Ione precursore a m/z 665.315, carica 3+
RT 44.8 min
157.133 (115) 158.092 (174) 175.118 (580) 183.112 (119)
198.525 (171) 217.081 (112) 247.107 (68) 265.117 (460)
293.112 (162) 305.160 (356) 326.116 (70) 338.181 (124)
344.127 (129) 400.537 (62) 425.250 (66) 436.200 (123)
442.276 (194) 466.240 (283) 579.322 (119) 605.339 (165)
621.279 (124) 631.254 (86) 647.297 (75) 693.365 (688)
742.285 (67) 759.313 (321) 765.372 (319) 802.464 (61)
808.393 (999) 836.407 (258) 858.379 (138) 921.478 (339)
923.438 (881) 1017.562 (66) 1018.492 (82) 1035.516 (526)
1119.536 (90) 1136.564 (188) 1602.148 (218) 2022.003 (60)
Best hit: DEKEEQVTNLDNIQYR
P(correct): 90%
Could also be: none found
Modified residues: none
Formula: C83H132N24O33
Calculated mass: 1992.9389 Da
Explained intensity: 53%
Backbone bonds with an ion: 11 of 15
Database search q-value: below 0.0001
Taxon: Schistosoma mansoni
What each peak is: 158.09: y1-NH3, 175.12: y1, 217.08: a2, 338.18: y2, 466.24: y3, 579.32: y4, 631.25: b5, 693.37: y5, 742.29: b6-NH3, 759.31: b6, 808.39: y6, 858.38: b7, 921.48: y7, 1018.49: y8-NH3, 1035.52: y8, 1119.54: y9-NH3, 1136.56: y9

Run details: Species sampled: Schistosoma mansoni. The peptides result from digestion with trypsin. Data acquired on Q Exactive HF.